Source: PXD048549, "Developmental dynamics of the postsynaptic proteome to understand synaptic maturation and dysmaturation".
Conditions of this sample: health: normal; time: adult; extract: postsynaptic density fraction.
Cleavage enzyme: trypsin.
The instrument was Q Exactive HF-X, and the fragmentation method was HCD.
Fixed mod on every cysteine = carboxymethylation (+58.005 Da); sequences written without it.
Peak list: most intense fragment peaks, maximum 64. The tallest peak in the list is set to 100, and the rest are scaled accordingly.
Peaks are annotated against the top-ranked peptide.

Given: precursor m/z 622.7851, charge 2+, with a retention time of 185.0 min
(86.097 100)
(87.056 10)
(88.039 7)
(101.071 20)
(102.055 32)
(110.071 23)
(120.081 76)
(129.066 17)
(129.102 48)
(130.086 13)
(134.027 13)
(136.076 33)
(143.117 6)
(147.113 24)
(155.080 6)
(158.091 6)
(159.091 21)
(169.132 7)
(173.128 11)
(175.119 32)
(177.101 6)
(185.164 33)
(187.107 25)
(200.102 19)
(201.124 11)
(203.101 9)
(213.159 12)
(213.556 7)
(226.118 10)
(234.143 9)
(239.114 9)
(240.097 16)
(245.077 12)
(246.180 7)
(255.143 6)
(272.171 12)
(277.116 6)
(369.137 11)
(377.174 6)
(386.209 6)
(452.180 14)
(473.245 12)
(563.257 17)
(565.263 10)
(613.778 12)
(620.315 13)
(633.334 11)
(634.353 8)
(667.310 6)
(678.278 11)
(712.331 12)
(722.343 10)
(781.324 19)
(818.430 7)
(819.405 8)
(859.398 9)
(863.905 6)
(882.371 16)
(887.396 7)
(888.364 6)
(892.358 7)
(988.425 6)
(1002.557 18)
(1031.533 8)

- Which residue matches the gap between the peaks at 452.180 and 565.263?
  A difference of 113.083 is observed; it matches leucine or isoleucine (L/I), residue mass 113.084.

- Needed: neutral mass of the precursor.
  Neutral mass: 1243.556 Da; formula: (m/z − 1.00728) × 2.

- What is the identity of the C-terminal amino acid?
  The residue is lysine (K).

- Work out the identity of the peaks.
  {"y1": 147.113, "y2": 234.143, "y4": 452.180, "y5": 565.263, "y6": 712.331, "y7": 859.398, "y1-H2O": 129.102, "y1-NH3": 130.086, "b2-H2O": 239.114, "b2-NH3": 240.097, "b3-NH3": 369.137, "a1": 101.071, "parent-H2O(2+)": 613.778, "imm(L/I)": 86.097, "imm(E)": 102.055, "imm(F)": 120.081}

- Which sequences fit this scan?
  QQEFFLGCSK
P(correct): 99%

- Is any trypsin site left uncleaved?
  No missed sites.